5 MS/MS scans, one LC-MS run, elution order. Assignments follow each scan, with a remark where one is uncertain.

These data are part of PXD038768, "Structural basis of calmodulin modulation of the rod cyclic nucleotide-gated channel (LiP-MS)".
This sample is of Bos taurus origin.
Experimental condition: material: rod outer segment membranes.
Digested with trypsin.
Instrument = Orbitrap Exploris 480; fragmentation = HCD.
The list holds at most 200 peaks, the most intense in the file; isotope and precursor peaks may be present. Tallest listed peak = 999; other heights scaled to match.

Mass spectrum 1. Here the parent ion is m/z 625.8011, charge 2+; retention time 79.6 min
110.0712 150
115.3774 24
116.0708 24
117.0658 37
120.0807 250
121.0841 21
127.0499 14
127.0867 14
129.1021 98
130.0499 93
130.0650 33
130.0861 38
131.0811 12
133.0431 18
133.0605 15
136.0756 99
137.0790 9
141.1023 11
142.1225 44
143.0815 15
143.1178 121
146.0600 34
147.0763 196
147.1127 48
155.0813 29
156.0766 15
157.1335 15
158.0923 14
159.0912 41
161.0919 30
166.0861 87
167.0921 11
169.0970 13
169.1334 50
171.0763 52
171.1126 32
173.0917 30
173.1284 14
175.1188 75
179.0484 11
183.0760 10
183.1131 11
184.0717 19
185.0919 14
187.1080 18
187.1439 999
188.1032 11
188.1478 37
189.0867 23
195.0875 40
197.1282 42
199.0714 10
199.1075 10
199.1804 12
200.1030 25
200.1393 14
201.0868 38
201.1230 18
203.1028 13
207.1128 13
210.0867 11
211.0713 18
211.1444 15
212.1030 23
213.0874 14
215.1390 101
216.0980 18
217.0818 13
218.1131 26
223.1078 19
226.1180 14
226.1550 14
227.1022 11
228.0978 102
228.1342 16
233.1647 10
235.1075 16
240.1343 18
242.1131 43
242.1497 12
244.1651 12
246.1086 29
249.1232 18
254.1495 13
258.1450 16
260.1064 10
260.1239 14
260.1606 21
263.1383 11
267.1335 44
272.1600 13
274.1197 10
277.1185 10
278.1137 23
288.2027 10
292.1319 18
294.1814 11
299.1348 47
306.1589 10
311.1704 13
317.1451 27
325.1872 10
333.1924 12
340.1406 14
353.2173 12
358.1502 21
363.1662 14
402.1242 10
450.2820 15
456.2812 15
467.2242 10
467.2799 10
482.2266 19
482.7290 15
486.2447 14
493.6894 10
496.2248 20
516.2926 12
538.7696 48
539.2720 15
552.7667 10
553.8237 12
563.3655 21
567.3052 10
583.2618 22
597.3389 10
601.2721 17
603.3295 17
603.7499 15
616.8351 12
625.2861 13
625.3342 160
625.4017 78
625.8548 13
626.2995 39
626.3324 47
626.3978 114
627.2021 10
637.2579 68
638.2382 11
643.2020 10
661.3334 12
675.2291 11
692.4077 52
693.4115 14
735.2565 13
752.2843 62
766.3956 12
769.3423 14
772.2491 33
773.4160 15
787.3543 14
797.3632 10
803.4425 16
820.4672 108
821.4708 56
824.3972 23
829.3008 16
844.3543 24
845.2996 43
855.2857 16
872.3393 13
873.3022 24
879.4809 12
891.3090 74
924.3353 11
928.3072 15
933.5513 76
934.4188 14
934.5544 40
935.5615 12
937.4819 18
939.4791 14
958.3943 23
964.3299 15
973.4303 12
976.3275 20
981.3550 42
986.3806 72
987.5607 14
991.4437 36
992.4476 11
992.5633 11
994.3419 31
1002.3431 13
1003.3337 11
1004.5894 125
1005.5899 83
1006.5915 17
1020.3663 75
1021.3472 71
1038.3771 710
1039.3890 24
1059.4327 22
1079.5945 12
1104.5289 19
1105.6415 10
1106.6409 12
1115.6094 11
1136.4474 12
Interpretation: HGYKDWFGIQ
Est. probability: 45%
Ion assignments: 120.0807 imm(F), 147.0763 y1, 110.0712 imm(H), 136.0756 imm(Y), 130.0499 y1-NH3, 159.0912 imm(W), 195.0875 b2, 991.4437 b8, 583.2618 b5-H2O, 121.0841 imm(F) isotope, 260.1606 y2, 358.1502 b3, 496.2248 b8²⁺, 1104.5289 b9, 292.1319 b5-H2O²⁺, 601.2721 b5, 340.1406 b3-H2O, 769.3423 b6-H2O, 486.2447 b4, 934.4188 b7, 787.3543 b6, 973.4303 b8-H2O, 242.1497 y2-H2O, 992.4476 b8 isotope, 167.0921 a2, 552.7667 b9²⁺, 137.0790 imm(Y) isotope

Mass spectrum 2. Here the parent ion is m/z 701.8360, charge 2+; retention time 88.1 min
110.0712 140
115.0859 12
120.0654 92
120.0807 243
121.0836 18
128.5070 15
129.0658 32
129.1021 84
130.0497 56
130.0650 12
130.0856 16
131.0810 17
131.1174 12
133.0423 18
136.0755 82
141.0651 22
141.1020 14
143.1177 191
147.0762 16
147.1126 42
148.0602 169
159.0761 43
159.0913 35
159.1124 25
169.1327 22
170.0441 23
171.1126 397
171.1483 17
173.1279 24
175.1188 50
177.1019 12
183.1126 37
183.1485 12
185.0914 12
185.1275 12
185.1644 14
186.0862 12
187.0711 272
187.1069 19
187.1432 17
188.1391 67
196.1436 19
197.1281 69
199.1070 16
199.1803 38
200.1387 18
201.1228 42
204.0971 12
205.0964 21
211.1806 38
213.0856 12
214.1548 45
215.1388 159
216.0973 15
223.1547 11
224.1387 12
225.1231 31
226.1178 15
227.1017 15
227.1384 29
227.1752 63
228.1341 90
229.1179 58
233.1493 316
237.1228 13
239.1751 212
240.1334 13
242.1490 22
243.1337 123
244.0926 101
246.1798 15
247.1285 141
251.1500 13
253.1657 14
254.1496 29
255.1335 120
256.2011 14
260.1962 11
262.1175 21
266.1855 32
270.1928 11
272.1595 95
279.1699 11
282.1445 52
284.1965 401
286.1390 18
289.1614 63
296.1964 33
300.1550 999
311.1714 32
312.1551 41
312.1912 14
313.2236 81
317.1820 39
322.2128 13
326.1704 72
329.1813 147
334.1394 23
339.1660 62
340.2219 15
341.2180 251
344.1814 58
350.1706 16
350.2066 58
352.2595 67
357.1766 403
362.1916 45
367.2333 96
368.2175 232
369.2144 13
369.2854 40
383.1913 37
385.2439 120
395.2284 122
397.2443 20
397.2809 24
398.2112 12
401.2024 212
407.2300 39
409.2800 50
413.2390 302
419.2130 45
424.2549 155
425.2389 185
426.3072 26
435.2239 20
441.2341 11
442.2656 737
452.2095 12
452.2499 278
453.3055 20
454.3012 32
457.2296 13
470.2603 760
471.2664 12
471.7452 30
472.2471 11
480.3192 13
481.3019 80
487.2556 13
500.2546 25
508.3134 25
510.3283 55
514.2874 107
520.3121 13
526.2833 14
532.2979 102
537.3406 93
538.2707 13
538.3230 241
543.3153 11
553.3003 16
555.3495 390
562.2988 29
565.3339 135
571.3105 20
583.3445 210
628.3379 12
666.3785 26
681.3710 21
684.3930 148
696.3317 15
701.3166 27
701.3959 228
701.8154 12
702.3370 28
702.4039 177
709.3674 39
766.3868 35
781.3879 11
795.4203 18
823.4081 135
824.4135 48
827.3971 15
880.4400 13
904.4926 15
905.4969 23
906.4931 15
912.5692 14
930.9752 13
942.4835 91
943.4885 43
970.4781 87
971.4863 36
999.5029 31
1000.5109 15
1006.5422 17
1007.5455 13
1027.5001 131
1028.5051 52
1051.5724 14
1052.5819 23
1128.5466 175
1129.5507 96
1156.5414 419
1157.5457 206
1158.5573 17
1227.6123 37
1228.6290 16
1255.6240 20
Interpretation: IREYFGGFGEVE
Est. probability: 90%
Ion assignments: 1156.5414 b10, 120.0807 imm(F), 1157.5457 b10 isotope, 1128.5466 a10, 148.0602 y1, 247.1285 y2, 823.4081 b7, 1027.5001 b9, 1129.5507 a10 isotope, 942.4835 a8, 970.4781 b8, 136.0755 imm(Y), 229.1179 y2-H2O, 130.0497 y1-H2O, 1028.5051 b9 isotope, 824.4135 b7 isotope, 943.4885 a8 isotope, 709.3674 b5, 971.4863 b8 isotope, 766.3868 b6, 999.5029 a9, 562.2988 b4, 681.3710 a5, 121.0836 imm(F) isotope, 1158.5573 b10 2nd isotope, 1000.5109 a9 isotope, 253.1657 b2-NH3, 270.1928 b2

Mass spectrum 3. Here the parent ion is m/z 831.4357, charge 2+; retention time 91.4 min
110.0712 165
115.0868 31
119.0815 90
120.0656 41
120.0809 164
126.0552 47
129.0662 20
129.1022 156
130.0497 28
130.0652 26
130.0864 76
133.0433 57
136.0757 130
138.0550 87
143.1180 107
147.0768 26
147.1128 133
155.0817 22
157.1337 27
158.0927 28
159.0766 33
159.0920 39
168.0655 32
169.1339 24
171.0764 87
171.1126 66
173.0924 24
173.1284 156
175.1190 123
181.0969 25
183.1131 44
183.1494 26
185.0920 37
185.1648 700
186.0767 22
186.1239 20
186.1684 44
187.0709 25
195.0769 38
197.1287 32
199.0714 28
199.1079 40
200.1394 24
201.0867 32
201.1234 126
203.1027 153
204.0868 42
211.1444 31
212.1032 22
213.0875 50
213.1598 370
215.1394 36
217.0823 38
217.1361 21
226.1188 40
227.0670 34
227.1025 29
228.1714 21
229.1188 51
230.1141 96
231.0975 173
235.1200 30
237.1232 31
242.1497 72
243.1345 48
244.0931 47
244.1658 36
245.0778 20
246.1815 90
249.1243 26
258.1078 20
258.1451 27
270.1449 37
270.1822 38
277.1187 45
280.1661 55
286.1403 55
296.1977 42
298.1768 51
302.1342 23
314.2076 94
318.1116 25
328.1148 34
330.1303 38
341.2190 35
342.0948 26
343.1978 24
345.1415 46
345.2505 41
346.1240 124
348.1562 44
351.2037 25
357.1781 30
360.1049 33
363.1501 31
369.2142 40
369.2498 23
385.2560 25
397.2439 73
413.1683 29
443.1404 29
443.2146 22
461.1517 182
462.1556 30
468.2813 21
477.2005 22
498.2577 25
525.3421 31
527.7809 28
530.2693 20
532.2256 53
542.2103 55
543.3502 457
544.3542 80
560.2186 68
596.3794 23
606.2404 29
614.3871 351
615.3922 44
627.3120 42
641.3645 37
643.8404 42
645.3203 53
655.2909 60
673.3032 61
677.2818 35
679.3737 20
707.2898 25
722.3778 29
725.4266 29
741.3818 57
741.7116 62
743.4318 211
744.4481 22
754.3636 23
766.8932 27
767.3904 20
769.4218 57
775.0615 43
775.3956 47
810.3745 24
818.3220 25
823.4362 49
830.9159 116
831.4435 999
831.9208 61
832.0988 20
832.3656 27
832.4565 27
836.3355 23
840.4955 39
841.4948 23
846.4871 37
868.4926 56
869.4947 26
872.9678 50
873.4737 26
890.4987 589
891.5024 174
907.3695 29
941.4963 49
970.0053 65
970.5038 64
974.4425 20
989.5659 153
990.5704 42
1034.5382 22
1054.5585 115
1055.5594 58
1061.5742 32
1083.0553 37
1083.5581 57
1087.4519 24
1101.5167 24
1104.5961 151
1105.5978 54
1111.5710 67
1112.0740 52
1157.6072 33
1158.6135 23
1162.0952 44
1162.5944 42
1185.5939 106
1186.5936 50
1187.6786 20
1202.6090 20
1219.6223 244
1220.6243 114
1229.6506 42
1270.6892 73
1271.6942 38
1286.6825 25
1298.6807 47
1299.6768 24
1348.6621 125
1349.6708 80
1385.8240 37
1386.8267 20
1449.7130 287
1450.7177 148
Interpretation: LVTEDDVFEAPTVVK
Est. probability: 99%
Ion assignments: 185.1648 a2, 890.4987 y8, 543.3502 y5, 213.1598 b2, 614.3871 y6, 1449.7130 y13, 1219.6223 y11, 743.4318 y7, 461.1517 int TEDD, 891.5024 y8 isotope, 231.0975 int TE, 120.0809 imm(F), 129.1022 y1-H2O, 173.1284 int VT-CO, 989.5659 y9, 203.1027 int TE-CO, 1104.5961 y10, 1450.7177 y13 isotope, 147.1128 y1, 201.1234 int VT, 1348.6621 y12, 346.1240 int TED, 1220.6243 y11 isotope, 314.2076 b3, 246.1815 y2, 544.3542 y5 isotope, 1349.6708 y12 isotope, 130.0864 y1-NH3, 397.2439 int PTVV, 171.1126 int PT-CO, 673.3032 b6, 655.2909 b6-H2O, 280.1661 int PTV-H2O, 1105.5978 y10 isotope, 298.1768 int PTV, 213.0875 int TE-H2O, 277.1187 int FE, 183.1131 int VT-H2O, 615.3922 y6 isotope, 186.1684 a2 isotope, 348.1562 int FEA, 296.1977 b3-H2O, 990.5704 y9 isotope, 345.2505 y3, 369.2142 int APTV, 199.1079 int PT, 330.1303 int DDV, 217.0823 int ED-CO, 270.1449 int APT, 227.0670 int ED-H2O, 328.1148 int TED-H2O, 360.1049 int EDD, 201.0867 int EA, 525.3421 y5-H2O, 462.1556 int TEDD isotope, 725.4266 y7-H2O, 249.1243 int FE-CO, 342.0948 int EDD-H2O, 181.0969 int PT-H2O, 1101.5167 b10-H2O, 173.0924 int EA-CO, 754.3636 b7-H2O, 596.3794 y6-H2O, 477.2005 int DDVF, 228.1714 y2-H2O, 245.0778 int ED

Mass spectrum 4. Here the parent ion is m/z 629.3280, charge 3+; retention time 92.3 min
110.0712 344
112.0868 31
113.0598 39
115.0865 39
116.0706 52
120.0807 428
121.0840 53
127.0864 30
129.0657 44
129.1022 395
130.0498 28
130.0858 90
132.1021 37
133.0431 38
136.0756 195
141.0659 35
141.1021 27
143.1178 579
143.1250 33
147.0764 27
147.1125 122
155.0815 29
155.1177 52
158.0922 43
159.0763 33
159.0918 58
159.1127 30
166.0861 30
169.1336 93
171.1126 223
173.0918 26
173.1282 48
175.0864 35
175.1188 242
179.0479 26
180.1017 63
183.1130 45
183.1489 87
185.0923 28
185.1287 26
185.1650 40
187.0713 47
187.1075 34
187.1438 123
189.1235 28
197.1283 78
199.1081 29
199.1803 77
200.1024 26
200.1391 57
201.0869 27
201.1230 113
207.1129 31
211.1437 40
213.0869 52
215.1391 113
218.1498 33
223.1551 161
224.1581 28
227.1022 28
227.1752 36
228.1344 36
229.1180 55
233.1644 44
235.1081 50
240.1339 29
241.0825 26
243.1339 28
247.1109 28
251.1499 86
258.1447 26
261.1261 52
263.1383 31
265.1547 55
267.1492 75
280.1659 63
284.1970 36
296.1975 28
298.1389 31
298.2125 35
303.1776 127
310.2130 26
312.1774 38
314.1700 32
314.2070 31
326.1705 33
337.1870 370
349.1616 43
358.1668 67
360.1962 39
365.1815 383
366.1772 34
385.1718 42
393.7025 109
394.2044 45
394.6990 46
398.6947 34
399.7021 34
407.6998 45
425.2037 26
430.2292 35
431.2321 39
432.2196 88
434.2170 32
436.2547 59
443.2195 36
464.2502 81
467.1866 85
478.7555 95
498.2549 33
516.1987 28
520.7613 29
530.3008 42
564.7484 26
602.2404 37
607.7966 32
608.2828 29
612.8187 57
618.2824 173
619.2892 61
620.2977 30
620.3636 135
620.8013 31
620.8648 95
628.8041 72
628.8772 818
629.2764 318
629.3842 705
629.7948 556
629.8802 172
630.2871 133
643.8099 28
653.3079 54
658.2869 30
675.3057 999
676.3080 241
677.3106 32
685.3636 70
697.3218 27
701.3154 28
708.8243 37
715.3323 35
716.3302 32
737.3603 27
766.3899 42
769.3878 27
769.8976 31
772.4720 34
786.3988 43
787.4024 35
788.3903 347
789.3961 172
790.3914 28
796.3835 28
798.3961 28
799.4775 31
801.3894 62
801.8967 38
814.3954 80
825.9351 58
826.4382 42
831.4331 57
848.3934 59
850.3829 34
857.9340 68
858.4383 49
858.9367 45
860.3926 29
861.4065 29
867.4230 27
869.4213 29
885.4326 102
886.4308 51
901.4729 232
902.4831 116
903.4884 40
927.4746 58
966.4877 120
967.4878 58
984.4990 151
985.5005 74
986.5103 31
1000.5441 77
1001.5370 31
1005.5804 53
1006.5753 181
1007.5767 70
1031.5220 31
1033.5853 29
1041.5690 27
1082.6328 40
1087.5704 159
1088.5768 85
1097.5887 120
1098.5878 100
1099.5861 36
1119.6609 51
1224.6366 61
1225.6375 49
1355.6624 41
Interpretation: AVIM(+15.99)VMHSVLLGGEEQR at M+1
Est. probability: 99%
Ion assignments: 675.3057 y6, 143.1178 a2, 788.3903 y7, 110.0712 imm(H), 175.1188 y1, 676.3080 y6 isotope, 901.4729 y8, 171.1126 b2, 618.2824 y5, 789.3961 y7 isotope, 1087.5704 y10, 984.4990 b9, 303.1776 y2, 1097.5887 b10, 966.4877 b9-H2O, 902.4831 y8 isotope, 885.4326 b8, 1098.5878 b10 isotope, 432.2196 y3, 1088.5768 y10 isotope, 199.1803 int LL-CO, 1000.5441 y9, 985.5005 b9 isotope, 857.9340 y15²⁺, 801.3894 y14²⁺, 619.2892 y5 isotope, 1224.6366 y11, 967.4878 b9-H2O isotope, 825.9351 y15-CH4SO²⁺, 612.8187 y11²⁺, 261.1261 int IM(+15.99), 886.4308 b8 isotope, 858.4383 y15²⁺ isotope, 1225.6375 y11 isotope, 187.0713 int GE, 394.6990 y7²⁺, 858.9367 y15²⁺ 2nd isotope, 158.0922 y1-NH3, 826.4382 y15-CH4SO²⁺ isotope, 530.3008 b5, 1355.6624 y12, 903.4884 y8 2nd isotope, 431.2321 b4, 360.1962 int VIM(+15.99), 801.8967 y14²⁺ isotope, 227.1752 int LL, 284.1970 b3, 1099.5861 b10 2nd isotope, 228.1344 int LGG, 443.2195 b8²⁺, 187.1075 int SV, 399.7021 b7²⁺, 159.0763 int GE-CO, 677.3106 y6 2nd isotope, 434.2170 b8-H2O²⁺, 986.5103 b9 2nd isotope, 112.0868 imm(R-NH3), 159.1127 int SV-CO, 620.2977 y5 2nd isotope, 1033.5853 b10-CH4SO, 798.3961 b7, 247.1109 int M(+15.99)V, 867.4230 b8-H2O, 769.3878 y14-CH4SO²⁺

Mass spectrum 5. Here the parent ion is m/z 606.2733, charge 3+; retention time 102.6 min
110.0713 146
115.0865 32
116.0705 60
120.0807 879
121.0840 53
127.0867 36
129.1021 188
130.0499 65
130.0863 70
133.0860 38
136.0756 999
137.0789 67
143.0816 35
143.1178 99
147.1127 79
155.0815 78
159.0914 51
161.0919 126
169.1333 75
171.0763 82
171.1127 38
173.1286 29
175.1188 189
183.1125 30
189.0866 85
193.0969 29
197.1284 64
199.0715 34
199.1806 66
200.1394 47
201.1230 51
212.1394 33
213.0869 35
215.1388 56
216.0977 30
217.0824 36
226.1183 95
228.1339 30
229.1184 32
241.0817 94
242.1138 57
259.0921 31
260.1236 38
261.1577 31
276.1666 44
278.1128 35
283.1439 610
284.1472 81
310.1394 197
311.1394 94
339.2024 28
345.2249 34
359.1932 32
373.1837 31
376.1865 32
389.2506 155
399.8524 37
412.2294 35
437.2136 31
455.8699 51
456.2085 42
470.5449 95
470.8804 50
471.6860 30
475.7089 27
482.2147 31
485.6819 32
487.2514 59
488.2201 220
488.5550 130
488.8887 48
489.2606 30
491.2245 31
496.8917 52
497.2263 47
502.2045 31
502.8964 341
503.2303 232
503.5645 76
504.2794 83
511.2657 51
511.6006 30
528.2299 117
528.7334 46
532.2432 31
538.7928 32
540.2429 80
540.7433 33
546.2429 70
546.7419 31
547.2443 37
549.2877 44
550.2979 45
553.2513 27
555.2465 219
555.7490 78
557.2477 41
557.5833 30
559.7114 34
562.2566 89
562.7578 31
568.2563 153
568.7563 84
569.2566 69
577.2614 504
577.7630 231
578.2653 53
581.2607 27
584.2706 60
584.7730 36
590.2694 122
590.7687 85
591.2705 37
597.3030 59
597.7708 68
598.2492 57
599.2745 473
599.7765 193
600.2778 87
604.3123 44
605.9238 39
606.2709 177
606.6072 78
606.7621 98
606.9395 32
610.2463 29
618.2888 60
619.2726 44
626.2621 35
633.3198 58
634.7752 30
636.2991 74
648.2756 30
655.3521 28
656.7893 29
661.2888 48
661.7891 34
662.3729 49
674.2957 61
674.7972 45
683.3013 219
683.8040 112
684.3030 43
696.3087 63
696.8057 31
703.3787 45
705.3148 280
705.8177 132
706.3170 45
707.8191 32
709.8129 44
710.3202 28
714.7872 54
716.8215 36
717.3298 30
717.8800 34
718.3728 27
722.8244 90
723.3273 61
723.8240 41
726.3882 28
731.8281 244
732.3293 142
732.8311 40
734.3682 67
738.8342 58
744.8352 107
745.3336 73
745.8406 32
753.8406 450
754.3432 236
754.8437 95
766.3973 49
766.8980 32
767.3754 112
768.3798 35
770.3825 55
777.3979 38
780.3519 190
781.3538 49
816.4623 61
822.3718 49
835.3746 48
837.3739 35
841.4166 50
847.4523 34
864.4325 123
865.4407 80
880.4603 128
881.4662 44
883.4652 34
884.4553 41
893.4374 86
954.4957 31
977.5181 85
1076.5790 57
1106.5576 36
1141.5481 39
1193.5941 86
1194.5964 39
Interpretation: FYPPDPSQLTEDITR plus a calcium ion in place of two protons (+37.947 Da), site not determined
Est. probability: 90%
Ion assignments: 136.0756 imm(Y), 120.0807 imm(F), 283.1439 a2, 753.8406 y13²⁺, 502.8964 y13³⁺, 705.3148 y12²⁺, 754.3432 y13²⁺ isotope, 503.2303 y13³⁺ isotope, 175.1188 y1, 606.2709 precursor³⁺, 389.2506 y3, 705.8177 y12²⁺ isotope, 744.8352 y13-H2O²⁺, 754.8437 y13²⁺ 2nd isotope, 470.5449 y12³⁺, 504.2794 y4, 284.1472 a2 isotope, 606.6072 precursor³⁺ isotope, 503.5645 y13³⁺ 2nd isotope, 745.3336 y13-H2O²⁺ isotope, 137.0789 imm(Y) isotope, 734.3682 y6, 696.3087 y12-H2O²⁺, 487.2514 y4-NH3, 633.3198 y5, 121.0840 imm(F) isotope, 470.8804 y12³⁺ isotope, 835.3746 y14²⁺, 706.3170 y12²⁺ 2nd isotope, 276.1666 y2, 557.2477 y14³⁺, 847.4523 y7, 606.9395 precursor³⁺ 2nd isotope, 745.8406 y13-H2O²⁺ 2nd isotope, 696.8057 y12-H2O²⁺ isotope, 557.5833 y14³⁺ isotope, 648.2756 y11-NH3²⁺, 656.7893 y11²⁺